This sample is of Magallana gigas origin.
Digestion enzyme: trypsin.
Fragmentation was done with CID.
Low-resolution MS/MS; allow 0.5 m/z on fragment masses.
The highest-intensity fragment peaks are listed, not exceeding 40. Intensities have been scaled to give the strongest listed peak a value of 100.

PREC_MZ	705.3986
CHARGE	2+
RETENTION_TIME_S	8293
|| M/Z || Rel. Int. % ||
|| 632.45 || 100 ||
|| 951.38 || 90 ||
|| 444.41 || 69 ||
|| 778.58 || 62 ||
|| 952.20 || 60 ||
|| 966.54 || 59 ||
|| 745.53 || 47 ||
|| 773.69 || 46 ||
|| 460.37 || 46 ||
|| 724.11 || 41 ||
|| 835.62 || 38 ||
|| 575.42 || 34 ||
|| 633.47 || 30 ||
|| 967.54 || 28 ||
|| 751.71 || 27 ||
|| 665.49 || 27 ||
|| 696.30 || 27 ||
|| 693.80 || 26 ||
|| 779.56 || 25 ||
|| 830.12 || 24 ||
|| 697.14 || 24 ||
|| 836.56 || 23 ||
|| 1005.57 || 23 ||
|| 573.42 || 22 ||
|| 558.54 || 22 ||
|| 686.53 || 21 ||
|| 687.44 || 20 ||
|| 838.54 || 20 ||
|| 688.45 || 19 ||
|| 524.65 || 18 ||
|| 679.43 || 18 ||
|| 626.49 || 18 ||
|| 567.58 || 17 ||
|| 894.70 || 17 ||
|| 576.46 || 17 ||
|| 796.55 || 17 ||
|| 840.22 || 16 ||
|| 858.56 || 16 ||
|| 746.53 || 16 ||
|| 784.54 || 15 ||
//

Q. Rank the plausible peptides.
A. YLQFLLGMPSIK (near certain, 99%)

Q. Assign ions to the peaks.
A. 444.41 = y4, 575.42 = y5, 632.45 = y6, 745.53 = y7, 858.56 = y8, 1005.57 = y9, 567.58 = y10^2+, 665.49 = b5, 778.58 = b6, 835.62 = b7, 966.54 = b8, 576.46 = y5 M+1, 633.47 = y6 M+1, 746.53 = y7 M+1, 779.56 = b6 M+1, 836.56 = b7 M+1, 967.54 = b8 M+1

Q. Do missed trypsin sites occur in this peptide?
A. Zero missed sites.

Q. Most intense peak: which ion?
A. The peak at m/z 632.45 comes from y6, that is, the last 6 residues (GMPSIK), charge 1+.